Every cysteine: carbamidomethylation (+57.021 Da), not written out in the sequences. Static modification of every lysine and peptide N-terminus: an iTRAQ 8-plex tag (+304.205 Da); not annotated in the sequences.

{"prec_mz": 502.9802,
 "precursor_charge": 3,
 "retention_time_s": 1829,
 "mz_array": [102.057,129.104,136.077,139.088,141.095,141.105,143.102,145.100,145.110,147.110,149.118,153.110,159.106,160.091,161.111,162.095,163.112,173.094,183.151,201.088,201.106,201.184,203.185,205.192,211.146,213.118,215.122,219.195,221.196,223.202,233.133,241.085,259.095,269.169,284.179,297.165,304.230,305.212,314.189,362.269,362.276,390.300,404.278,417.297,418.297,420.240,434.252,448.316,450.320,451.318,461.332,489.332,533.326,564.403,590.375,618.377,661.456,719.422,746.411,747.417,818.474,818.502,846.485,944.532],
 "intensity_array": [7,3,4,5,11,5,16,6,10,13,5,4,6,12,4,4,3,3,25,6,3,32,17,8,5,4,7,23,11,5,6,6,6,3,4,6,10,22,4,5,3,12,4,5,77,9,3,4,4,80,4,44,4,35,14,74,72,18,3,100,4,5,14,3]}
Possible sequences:
1. LAEEVPLK	very high
Modified residues: only the fixed ones; Chemical formula: C55[13C]14H119N15[15N]2O19; Intensity explained: 62%; Backbone bonds with an ion: 7 of 7; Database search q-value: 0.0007; From protein: Insulin-like growth factor 2 mRNA-binding protein 2 (Igf2bp2, Q5SF07); Protein positions: 264-271; Stretches of unproven order: none
Labelled peaks:
- 102.057: Imm-E
- 201.088: internal AE
- 259.095: internal EE
- 305.212: whole tag
- 390.300: a1
- 418.297: b1
- 451.318: y1
- 489.332: b2
- 564.403: y2
- 590.375: a3
- 618.377: b3
- 661.456: y3
- 719.422: a4
- 747.417: b4
- 846.485: b5

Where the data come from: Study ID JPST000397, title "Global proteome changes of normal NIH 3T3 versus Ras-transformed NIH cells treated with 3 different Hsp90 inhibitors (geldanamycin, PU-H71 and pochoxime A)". The biological material was derived from Mus musculus. Recorded for this sample: material: cultured fibroblast cells; time: 24 h treatment; medium: DMEM with 10% fetal bovine serum; mixed in run: normal NIH-3T3 and Ras-transformed NIH-3T3 cells treated with vehicle (DMSO), geldanamycin, PU-H71 or pochoxime A. Enzyme used for proteolysis: trypsin. The instrument used was TripleTOF 5600.